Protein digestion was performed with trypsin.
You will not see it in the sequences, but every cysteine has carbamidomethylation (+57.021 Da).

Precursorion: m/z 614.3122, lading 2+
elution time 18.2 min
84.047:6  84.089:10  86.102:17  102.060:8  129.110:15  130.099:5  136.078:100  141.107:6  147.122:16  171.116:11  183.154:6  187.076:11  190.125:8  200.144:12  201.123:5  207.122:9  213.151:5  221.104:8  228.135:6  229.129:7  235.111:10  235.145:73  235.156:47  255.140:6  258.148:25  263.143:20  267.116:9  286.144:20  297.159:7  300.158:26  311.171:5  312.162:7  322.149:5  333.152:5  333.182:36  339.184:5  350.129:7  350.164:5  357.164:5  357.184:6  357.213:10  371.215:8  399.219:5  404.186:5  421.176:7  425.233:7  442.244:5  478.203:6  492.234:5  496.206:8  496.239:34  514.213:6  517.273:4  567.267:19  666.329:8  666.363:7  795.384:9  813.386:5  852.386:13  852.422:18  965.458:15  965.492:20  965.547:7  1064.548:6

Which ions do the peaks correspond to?
| m/z | ion |
|---|---|
| 333.182 | y3 +GEK |
| 496.239 | y4 +Y |
| 567.267 | y5 +A |
| 666.329 | y6 +V |
| 795.384 | y7 +E |
| 852.422 | y8 +G |
| 965.492 | y9 +L |
| 1064.548 | y10 +V |
| 263.143 | b2 +YV |
| 258.148 | y2-H2O |
| 235.145 | a2 |
| 171.116 | int. LG |
| 235.111 | int. AY |
| 286.144 | int. GEV |
| 300.158 | int. LGE |
| 350.129 | int. YGE |
| 399.219 | int. VLGE |
| 421.176 | int. AYGE |
| 84.047 | imm(E-H2O) |
| 136.078 | imm(Y) |

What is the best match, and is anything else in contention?
YVLGEVAYGEK [99%]

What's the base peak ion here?
At m/z 136.078: imm(Y), corresponding to the immonium ion of tyrosine.

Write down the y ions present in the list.
y3, y4, y5, y6, y7, y8, y9 and y10.

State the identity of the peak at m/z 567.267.
The signal at m/z 567.267 corresponds to y5, namely the last 5 residues (AYGEK), charge 1+.

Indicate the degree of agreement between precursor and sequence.
Theory gives m/z 614.3164; the error is then -6.9 ppm.